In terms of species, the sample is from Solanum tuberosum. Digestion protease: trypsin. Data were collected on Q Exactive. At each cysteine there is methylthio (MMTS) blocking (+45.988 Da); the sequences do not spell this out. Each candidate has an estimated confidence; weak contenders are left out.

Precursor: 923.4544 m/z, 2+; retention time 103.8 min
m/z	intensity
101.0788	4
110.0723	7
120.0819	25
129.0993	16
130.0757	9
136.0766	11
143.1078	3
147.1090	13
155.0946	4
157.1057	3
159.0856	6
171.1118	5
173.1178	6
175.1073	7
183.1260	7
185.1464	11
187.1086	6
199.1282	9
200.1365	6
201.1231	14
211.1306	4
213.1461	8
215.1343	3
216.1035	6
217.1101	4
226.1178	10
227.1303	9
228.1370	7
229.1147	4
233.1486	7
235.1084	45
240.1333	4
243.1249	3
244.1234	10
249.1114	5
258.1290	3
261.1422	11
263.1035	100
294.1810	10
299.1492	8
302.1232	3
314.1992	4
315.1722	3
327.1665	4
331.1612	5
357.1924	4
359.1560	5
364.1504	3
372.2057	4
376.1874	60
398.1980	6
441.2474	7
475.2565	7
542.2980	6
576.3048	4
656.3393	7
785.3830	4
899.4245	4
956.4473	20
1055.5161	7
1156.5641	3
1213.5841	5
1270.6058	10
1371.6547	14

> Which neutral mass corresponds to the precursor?
The calculation (m/z − 1.00728) × 2 returns 1844.894 Da.

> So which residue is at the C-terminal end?
K, lysine.

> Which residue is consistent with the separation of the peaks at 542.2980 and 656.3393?
The observed gap, 114.0413, agrees with the residue mass of asparagine (N), 114.0429.

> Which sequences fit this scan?
DFLVTGGTVGNENTFFK 99%

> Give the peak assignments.
imm F (120.0819); int VT (201.1231); a2 (235.1084); b2 (263.1035); y2 (294.1810); b3 (376.1874); y3 (441.2474); b4 (475.2565); y4 (542.2980); b5 (576.3048); y5 (656.3393); y6 (785.3830); y7 (899.4245); y8 (956.4473); y9 (1055.5161); y10 (1156.5641); y11 (1213.5841); y12 (1270.6058); y13 (1371.6547)